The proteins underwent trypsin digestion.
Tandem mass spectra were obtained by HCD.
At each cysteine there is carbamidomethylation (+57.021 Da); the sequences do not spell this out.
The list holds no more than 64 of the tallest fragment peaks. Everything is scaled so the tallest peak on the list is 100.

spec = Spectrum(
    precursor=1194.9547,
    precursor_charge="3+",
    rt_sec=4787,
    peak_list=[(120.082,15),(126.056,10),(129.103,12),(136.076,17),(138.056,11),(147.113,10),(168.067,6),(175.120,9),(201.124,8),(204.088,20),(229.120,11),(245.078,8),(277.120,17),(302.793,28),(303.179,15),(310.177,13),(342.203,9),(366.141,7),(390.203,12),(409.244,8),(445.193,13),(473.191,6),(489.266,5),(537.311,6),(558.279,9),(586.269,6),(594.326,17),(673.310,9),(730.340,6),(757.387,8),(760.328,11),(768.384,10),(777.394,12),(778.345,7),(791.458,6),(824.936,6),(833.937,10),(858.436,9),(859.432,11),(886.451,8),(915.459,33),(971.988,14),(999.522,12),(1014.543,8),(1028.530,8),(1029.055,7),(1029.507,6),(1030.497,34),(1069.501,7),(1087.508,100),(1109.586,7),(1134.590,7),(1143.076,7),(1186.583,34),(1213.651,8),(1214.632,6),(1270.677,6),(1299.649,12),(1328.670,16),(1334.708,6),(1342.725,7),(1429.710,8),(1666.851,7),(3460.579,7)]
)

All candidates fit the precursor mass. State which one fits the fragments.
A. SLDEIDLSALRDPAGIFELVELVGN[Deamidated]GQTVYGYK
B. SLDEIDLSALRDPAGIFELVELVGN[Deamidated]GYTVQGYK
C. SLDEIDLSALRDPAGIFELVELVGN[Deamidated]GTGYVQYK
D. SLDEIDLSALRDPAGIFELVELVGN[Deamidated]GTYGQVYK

The answer is D. Matched b and y ions stand at 20 for A, 21 for B, 22 for C and 24 for D.

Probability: 0.95
Annotated peaks:
120.082: Imm-F
129.103: y1-H2O+
136.076: Imm-Y
147.113: y1+
201.124: b2+
229.120: int. LD
245.078: int. DE
277.120: int. FE
310.177: y2+
342.203: int. IDL
390.203: int. IFE
409.244: y3+
445.193: b4+
473.191: int. DEID
537.311: y4+
558.279: b5+
594.326: y5+
673.310: b6+
757.387: y6+
768.384: b7-H2O+
777.394: b15++
824.936: b16-H2O++
833.937: b16++
858.436: y7+
915.459: y8+
971.988: b18++
1028.530: b19++
1030.497: y9+
1069.501: y10-H2O+
1087.508: y10+
1186.583: y11+
1213.651: b11+
1299.649: y12+
1328.670: b12+
1334.708: b25++
1666.851: b16+